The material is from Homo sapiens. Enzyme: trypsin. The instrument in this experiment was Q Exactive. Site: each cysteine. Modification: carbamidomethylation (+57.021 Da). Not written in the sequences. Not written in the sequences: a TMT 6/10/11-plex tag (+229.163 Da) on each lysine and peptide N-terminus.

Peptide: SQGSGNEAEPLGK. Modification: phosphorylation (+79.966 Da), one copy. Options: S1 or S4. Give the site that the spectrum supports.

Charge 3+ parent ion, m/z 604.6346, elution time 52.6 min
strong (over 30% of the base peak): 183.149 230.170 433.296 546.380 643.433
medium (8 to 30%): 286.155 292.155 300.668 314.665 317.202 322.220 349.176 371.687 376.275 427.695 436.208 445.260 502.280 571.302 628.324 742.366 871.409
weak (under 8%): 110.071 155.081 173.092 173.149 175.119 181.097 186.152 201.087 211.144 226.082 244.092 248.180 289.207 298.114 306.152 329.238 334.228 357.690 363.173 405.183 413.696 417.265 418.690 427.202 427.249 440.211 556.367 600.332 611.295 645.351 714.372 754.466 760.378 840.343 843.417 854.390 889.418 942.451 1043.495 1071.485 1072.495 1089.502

b1 at 317.202, b2 at 445.260 and b3 at 502.280 can be explained by S4 but not by S1. The site of modification is S4; the peptide is SQGS(ph)GNEAEPLGK.

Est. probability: 99%
Marked peaks: 376.275 y1, 433.296 y2, 546.380 y3, 643.433 y4, 322.220 y4(2+), 317.202 b1, 445.260 b2, 502.280 b3, 840.343 b6, 754.466 y5-H2O, 427.249 b2-H2O, 571.302 b4-H3PO4, 628.324 b5-H3PO4, 742.366 b6-H3PO4, 871.409 b7-H3PO4, 942.451 b8-H3PO4, 1071.485 b9-H3PO4, 289.207 a1, 417.265 a2, 173.092 internal-EA-CO, 183.149 internal-PL-CO, 201.087 internal-EA, 211.144 internal-PL, 226.082 internal-NE-H2O, 244.092 internal-NE, 230.170 cleaved tag